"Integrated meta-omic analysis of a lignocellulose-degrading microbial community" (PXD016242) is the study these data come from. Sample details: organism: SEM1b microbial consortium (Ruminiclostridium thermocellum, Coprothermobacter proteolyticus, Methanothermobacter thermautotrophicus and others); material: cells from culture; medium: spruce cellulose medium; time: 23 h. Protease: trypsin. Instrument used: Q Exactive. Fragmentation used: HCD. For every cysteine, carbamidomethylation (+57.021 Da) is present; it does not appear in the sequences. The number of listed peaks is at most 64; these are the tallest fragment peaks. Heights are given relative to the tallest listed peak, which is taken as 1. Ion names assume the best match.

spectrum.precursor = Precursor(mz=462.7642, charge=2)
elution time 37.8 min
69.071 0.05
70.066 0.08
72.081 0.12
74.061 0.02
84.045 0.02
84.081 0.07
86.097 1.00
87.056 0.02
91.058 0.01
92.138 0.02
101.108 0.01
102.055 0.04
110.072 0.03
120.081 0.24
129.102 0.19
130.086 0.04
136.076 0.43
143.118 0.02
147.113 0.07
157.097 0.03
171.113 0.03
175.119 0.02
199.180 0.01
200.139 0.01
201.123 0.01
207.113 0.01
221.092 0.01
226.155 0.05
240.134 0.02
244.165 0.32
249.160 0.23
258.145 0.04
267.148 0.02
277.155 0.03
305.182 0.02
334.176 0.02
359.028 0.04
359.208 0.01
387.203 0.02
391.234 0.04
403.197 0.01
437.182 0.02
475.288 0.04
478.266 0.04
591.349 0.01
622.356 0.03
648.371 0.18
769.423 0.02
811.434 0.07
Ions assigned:
147.113  y1
244.165  y2
391.234  y3
478.266  y4
591.349  y5
648.371  y6
811.434  y7
277.155  b2
334.176  b3
129.102  y1-H2O
130.086  y1-NH3
226.155  y2-H2O
249.160  a2
143.118  internal-GI-CO
171.113  internal-GI
201.123  internal-IS
221.092  internal-YG
240.134  internal-GIS-H2O
258.145  internal-GIS
70.066  imm P
84.081  imm K-NH3
86.097  imm L/I
101.108  imm K
120.081  imm F
136.076  imm Y
Top hit: IYGISFPK
Probability correct: 0.99
Mods: none; Molecular formula: C46H69N9O11; Monoisotopic mass: 923.5117 Da; Bonds covered: 7 of 7; Protein match: Threonine--tRNA ligase (thrS, F4LW80); Organism: Tepidanaerobacter acetatoxydans; Stretches of unproven order: none